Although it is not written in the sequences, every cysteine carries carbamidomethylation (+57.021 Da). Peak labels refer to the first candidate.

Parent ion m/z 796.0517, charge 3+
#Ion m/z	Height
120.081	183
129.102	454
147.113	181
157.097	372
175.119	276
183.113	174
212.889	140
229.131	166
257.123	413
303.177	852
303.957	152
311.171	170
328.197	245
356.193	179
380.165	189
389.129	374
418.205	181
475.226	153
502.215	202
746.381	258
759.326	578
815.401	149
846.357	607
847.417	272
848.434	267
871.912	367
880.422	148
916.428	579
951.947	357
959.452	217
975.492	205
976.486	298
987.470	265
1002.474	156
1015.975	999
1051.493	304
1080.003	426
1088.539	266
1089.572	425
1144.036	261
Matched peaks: 120.08 immonium F; 129.10 a2; 157.10 b2; 175.12 y1; 257.12 int GAGA; 303.18 y2; 328.20 a5; 356.19 b5; 380.17 y6++; 418.21 y3; 759.33 y6; 846.36 y7; 916.43 y15++; 951.95 y16++; 959.45 y8; 987.47 y17++; 1015.98 y18++; 1051.49 y19++; 1080.00 y20++; 1144.04 y22++
Putative IDs:
1. VGAGAGAAPFREVDEISPEDDQR 99%
Modified residues: none
Calculated monoisotopic mass: 2385.1197 Da
Mass error: +5.7 ppm
Intensity explained: 64%
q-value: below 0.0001
Taxon: Homo sapiens
Measured neutral mass: 2385.133 Da

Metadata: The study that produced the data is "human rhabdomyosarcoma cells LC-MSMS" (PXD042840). The analysed material came from Homo sapiens. Experimental condition: strain: RD cell line; EV-A71 strain H; material: cells; medium: DMEM with 2% FBS; treatment: EV-A71 infection + Pien Tze Huang; dose: 20 µg/mL Pien Tze Huang; MOI 0.01; time: 24 h. Proteins were proteolysed with trypsin. Setup: Q Exactive HF, HCD.